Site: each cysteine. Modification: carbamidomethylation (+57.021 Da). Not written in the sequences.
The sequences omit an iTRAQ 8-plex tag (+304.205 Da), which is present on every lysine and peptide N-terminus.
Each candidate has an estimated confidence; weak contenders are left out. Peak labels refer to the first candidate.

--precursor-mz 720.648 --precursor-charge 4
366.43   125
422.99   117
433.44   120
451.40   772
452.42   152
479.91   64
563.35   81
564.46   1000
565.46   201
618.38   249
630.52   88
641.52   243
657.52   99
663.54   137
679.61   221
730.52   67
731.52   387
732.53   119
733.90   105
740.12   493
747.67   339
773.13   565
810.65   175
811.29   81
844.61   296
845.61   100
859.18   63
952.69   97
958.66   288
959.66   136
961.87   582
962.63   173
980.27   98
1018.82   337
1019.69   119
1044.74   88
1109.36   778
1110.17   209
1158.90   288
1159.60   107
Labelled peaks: 366.43: b4^2 | 422.99: b5^2 | 433.44: b1 | 451.40: y1 | 452.42: y1 isotope | 479.91: b6^2 | 564.46: y2 | 565.46: y2 isotope | 618.38: b3 | 630.52: y8^2 | 641.52: y14^3 | 663.54: y3 | 679.61: y15^3 | 731.52: b4 | 732.53: b4 isotope | 747.67: y10^2 | 811.29: b12^2 | 844.61: b5 | 845.61: b5 isotope | 952.69: y14-18^2 | 958.66: b6 | 959.66: b6 isotope | 961.87: y14^2 | 980.27: b15^2 | 1018.82: y15^2 | 1044.74: b16^2 | 1109.36: b17^2 | 1158.90: b18^2
Possible sequences:
1) QGQIINPSEDPHLPQEEVLK - 0.99
Elemental formula: C113[13C]14H207N33[15N]2O40; Theoretical neutral mass: 2878.5650 Da; Bond coverage: 12 of 19; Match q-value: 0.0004; Neutral mass: 2878.563 Da; Residues whose order the peaks leave open: G2-Q3, P7-D10, P11-H12, L13-Q15

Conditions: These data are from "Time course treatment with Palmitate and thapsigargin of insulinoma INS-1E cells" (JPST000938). Sample species: Rattus rattus. Experimental condition: material: INS-1E insulinoma cells; strain: INS-1E. Protease: trypsin. Instrument used: LTQ Orbitrap Velos. Fragmentation used: CID. Expect fragment mass errors of up to 0.5 m/z.